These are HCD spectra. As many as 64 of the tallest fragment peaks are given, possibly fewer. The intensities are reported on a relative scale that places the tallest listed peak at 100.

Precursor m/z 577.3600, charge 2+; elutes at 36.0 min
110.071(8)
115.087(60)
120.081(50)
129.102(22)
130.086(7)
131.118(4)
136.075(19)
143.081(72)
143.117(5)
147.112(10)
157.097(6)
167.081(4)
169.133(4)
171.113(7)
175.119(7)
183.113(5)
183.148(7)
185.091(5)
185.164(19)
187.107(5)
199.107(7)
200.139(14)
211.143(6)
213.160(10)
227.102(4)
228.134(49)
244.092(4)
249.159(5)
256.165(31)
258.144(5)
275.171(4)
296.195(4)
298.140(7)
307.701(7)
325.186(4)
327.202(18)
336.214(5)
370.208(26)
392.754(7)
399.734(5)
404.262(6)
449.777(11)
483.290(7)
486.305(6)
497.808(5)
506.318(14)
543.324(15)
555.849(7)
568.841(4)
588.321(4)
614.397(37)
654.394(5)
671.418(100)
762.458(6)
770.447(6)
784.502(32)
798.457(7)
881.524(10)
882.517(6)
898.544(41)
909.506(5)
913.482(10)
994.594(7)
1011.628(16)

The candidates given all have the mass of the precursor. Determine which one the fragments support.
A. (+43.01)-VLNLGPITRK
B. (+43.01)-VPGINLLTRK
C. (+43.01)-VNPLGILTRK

Result: A, (+43.01)-VLNLGPITRK.

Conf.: probable
What each peak is:
147.11	y1
404.26	y3
614.40	y5
307.70	y5^2+
671.42	y6
336.21	y6^2+
784.50	y7
392.75	y7^2+
898.54	y8
449.78	y8^2+
1011.63	y9
506.32	y9^2+
143.08	b1
256.17	b2
370.21	b3
483.29	b4
129.10	y1-18
130.09	y1-17
654.39	y6-17
881.52	y8-17
994.59	y9-17
497.81	y9-17^2+
115.09	a1
568.84	precursor-17^2+
143.12	int(LG-28)
171.11	int(LG)
183.15	int(PI-28)
200.14	int(LN-28)
211.14	int(PI)
228.13	int(LN)